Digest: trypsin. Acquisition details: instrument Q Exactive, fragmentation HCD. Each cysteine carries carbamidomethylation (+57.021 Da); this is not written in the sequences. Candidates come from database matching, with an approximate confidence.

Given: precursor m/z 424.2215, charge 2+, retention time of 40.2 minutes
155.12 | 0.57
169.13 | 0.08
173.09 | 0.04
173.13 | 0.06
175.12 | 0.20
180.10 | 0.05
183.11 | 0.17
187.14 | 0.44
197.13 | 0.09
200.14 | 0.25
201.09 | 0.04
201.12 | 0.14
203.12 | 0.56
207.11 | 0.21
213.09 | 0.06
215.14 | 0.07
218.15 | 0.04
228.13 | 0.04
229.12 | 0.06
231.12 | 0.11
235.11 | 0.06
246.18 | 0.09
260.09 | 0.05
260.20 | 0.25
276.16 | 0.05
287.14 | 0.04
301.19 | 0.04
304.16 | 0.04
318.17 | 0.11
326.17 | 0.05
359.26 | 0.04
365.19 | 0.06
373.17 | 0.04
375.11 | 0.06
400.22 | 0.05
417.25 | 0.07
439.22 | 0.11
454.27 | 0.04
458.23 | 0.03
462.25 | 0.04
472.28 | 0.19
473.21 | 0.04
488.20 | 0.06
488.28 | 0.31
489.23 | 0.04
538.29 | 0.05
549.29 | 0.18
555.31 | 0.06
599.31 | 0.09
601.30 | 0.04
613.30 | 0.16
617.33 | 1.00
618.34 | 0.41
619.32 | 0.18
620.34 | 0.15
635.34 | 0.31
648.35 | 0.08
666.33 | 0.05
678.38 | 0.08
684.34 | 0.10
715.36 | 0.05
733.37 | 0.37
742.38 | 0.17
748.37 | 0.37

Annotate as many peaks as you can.
175.12 is y1; 304.16 is y2; 417.25 is y3; 488.28 is y4; 617.33 is y5; 748.37 is y6; 231.12 is b2; 287.14 is y2-NH3; 400.22 is y3-NH3; 599.31 is y5-H2O; 203.12 is a2

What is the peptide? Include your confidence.
VMEALER - 99%
Probably mixed in: IDSGDIVK, 2+, precursor 423.73. Ions: 229.12 is b2; 246.18 is y2; 359.26 is y3; 373.17 is b4; 488.20 is b5; 733.37 is y7